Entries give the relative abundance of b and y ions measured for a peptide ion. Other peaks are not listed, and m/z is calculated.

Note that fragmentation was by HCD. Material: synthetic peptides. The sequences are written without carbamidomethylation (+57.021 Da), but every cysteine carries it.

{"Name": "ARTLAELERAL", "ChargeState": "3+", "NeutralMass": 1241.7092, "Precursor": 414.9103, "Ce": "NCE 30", "peaks": [[132.102, 80, "y1"], [203.139, 30, "y2"], [228.146, 70, "b2"], [257.161, 30, "b5++"], [301.187, 130, "y5++"], [329.193, 220, "b3"], [359.240, 250, "y3"], [442.277, 569, "b4"], [488.283, 999, "y4"], [513.314, 679, "b5"], [520.796, 60, "b9++"], [556.315, 10, "b10++"], [601.367, 789, "y5"], [642.357, 659, "b6"], [730.409, 250, "y6"], [755.441, 30, "b7"], [801.446, 50, "y7"]]}

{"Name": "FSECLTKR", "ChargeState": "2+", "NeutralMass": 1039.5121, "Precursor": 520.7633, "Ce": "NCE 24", "peaks": [[175.119, 320, "y1"], [235.108, 290, "b2"], [303.214, 80, "y2"], [339.192, 110, "y5++"], [364.150, 40, "b3"], [403.713, 490, "y6++"], [404.262, 220, "y3"], [447.229, 999, "y7++"], [517.346, 200, "y4"], [524.181, 40, "b4"], [637.265, 40, "b5"], [677.376, 400, "y5"], [806.419, 450, "y6"], [893.451, 270, "y7"]]}

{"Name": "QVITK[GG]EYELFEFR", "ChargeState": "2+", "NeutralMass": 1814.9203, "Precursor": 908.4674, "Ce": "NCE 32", "peaks": [[175.119, 120, "y1"], [228.134, 380, "b2"], [322.187, 290, "y2"], [341.218, 110, "b3"], [407.227, 60, "b6++"], [442.266, 30, "b4"], [451.230, 160, "y3"], [598.298, 250, "y4"], [687.838, 130, "y9++"], [711.382, 290, "y5"], [738.362, 170, "y10++"], [794.904, 90, "y11++"], [840.425, 300, "y6"], [1003.488, 739, "y7"], [1132.531, 999, "y8"], [1374.669, 380, "y9"], [1475.717, 709, "y10"], [1588.801, 420, "y11"]]}

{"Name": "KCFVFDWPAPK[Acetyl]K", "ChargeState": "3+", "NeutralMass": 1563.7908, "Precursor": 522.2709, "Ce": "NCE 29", "peaks": [[147.113, 30, "y1"], [289.133, 40, "b2"], [291.684, 609, "y5++"], [317.218, 50, "y2"], [384.724, 30, "y6++"], [414.271, 949, "y3"], [436.201, 30, "b3"], [485.308, 240, "y4"], [492.226, 20, "b7++"], [535.270, 170, "b4"], [582.361, 999, "y5"], [682.338, 120, "b5"], [768.440, 30, "y6"], [797.365, 749, "b6"], [883.467, 20, "y7"], [983.444, 170, "b7"]]}

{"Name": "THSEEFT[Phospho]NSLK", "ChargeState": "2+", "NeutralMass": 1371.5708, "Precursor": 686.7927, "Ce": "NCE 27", "peaks": [[147.113, 140, "y1"], [239.114, 999, "b2"], [260.197, 50, "y2"], [326.146, 90, "b3"], [347.229, 50, "y3"], [455.188, 60, "b4"], [461.272, 110, "y4"], [584.231, 110, "b5"], [636.269, 190, "y10++"], [731.299, 70, "b6"], [789.354, 40, "y6"], [1047.439, 50, "y8"], [1134.471, 679, "y9"]]}

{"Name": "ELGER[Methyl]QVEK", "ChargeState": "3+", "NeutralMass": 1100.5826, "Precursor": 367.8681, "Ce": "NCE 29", "peaks": [[147.113, 210, "y1"], [243.134, 10, "b2"], [276.155, 80, "y2"], [337.203, 90, "y5++"], [375.224, 30, "y3"], [401.725, 70, "y6++"], [430.235, 999, "y7++"], [486.777, 60, "y8++"], [503.282, 10, "y4"], [826.442, 10, "b7"]]}

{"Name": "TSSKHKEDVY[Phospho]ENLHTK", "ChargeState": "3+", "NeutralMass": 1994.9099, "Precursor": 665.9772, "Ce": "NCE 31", "peaks": [[147.113, 619, "y1"], [189.087, 250, "b2"], [248.160, 679, "y2"], [335.188, 160, "b6++"], [385.219, 480, "y3"], [457.222, 699, "b8++"], [506.757, 759, "b9++"], [542.247, 250, "y8++"], [628.271, 440, "b10++"], [728.329, 200, "y11++"], [741.389, 470, "y6"], [796.859, 999, "y12++"], [806.356, 260, "b13++"], [860.906, 180, "y13++"], [874.886, 490, "b14++"], [904.422, 649, "y14++"], [913.437, 160, "b8"], [947.938, 230, "y15++"], [984.419, 799, "y7"], [1083.487, 470, "y8"], [1198.514, 270, "y9"]]}

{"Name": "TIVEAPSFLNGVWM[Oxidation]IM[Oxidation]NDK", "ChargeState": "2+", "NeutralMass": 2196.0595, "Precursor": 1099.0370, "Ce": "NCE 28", "peaks": [[147.113, 30, "y1"], [215.139, 549, "b2"], [262.140, 80, "y2"], [314.207, 330, "b3"], [376.183, 160, "y3"], [443.250, 569, "b4"], [514.287, 470, "b5"], [523.218, 310, "y4"], [611.340, 40, "b6"], [636.302, 180, "y5"], [698.372, 60, "b7"], [750.355, 20, "y12++"], [783.338, 230, "y6"], [842.397, 999, "y14++"], [845.440, 70, "b8"], [877.916, 440, "y15++"], [942.437, 30, "y16++"], [958.524, 100, "b9"], [969.417, 589, "y7"], [991.971, 90, "y17++"], [1068.485, 80, "y8"], [1072.567, 40, "b10"], [1125.507, 300, "y9"], [1129.589, 30, "b11"], [1228.657, 80, "b12"], [1239.550, 370, "y10"], [1352.634, 270, "y11"], [1499.702, 90, "y12"], [1586.734, 40, "y13"], [1683.787, 579, "y14"], [1754.824, 50, "y15"], [1883.867, 20, "y16"]]}

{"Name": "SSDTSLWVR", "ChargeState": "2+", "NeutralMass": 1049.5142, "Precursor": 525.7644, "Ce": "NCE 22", "peaks": [[175.071, 879, "b2"], [175.119, 290, "y1"], [274.187, 310, "y2"], [290.098, 340, "b3"], [381.219, 30, "y6++"], [391.146, 420, "b4"], [438.732, 80, "y7++"], [460.267, 779, "y3"], [478.178, 120, "b5"], [482.248, 100, "y8++"], [573.351, 509, "y4"], [591.262, 110, "b6"], [660.383, 839, "y5"], [761.430, 569, "y6"], [777.341, 60, "b7"], [876.457, 999, "y7"], [963.489, 60, "y8"]]}

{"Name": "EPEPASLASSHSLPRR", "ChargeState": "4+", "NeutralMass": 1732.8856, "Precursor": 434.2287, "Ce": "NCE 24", "peaks": [[175.119, 20, "y1"], [227.103, 50, "b2"], [313.842, 20, "y8+++"], [337.521, 100, "y9+++"], [375.216, 70, "y10+++"], [383.228, 30, "y6++"], [404.227, 120, "y11+++"], [426.744, 80, "y7++"], [427.906, 150, "y12+++"], [460.257, 999, "y13+++"], [470.260, 380, "y8++"], [505.778, 759, "y9++"], [562.320, 230, "y10++"], [605.836, 370, "y11++"], [611.267, 30, "b6"], [641.355, 230, "y12++"], [689.881, 10, "y13++"]]}

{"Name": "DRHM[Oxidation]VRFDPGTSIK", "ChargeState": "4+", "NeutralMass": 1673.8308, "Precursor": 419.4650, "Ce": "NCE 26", "peaks": [[147.113, 130, "y1"], [205.101, 60, "b3++"], [224.642, 20, "y4++"], [260.197, 40, "y2"], [272.135, 20, "b2"], [278.618, 20, "b4++"], [301.679, 50, "y6++"], [320.161, 20, "b7+++"], [347.229, 120, "y3"], [358.503, 999, "b8+++"], [390.854, 40, "b9+++"], [406.203, 20, "b6++"], [409.194, 50, "b3"], [409.861, 50, "b10+++"], [448.277, 130, "y4"], [479.737, 30, "b7++"], [505.298, 60, "y5"], [537.251, 629, "b8++"], [560.311, 20, "y10++"], [602.351, 220, "y6"], [614.288, 170, "b10++"], [633.829, 30, "y11++"], [664.812, 20, "b11++"], [708.328, 50, "b12++"]]}

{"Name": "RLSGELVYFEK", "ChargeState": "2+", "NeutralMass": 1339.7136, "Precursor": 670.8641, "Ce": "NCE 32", "peaks": [[147.113, 583, "y1"], [276.155, 333, "y2"], [378.224, 83, "b7++"], [423.224, 389, "y3"], [459.756, 83, "b8++"], [543.289, 166, "b5"], [586.287, 278, "y4"], [656.373, 361, "b6"], [685.356, 55, "y5"], [755.441, 999, "b7"], [798.440, 28, "y6"], [918.504, 860, "b8"], [1065.573, 361, "b9"], [1194.615, 416, "b10"]]}

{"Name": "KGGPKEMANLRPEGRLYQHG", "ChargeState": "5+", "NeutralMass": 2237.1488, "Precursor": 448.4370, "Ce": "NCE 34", "peaks": [[186.124, 43, "b2"], [213.098, 652, "y2"], [243.145, 109, "b3"], [299.171, 87, "b6++"], [340.198, 282, "b4"], [341.157, 43, "y3"], [387.206, 43, "y6++"], [404.879, 43, "y10+++"], [415.717, 456, "y7++"], [442.574, 109, "y11+++"], [468.293, 174, "b5"], [470.250, 130, "b13+++"], [480.238, 43, "y8++"], [480.588, 174, "y12+++"], [489.258, 43, "b14+++"], [504.267, 782, "y13+++"], [513.774, 65, "b10++"], [528.765, 999, "y9++"], [547.947, 717, "y14+++"], [590.962, 434, "y15+++"], [597.336, 109, "b6"], [606.815, 65, "y10++"], [633.340, 586, "b17+++"], [633.660, 695, "y16+++"], [720.379, 174, "y12++"], [755.897, 521, "y13++"], [821.418, 282, "y14++"], [830.427, 43, "y7"], [885.939, 130, "y15++"], [1056.522, 43, "y9"]]}

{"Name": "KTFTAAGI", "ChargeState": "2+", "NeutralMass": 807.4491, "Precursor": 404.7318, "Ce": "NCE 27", "peaks": [[132.102, 709, "y1"], [189.123, 999, "y2"], [230.150, 40, "b2"], [260.160, 110, "y3"], [310.674, 50, "b6++"], [331.198, 30, "y4"], [377.218, 40, "b3"], [432.245, 20, "y5"], [478.266, 60, "b4"], [549.303, 420, "b5"], [620.340, 350, "b6"], [677.362, 519, "b7"]]}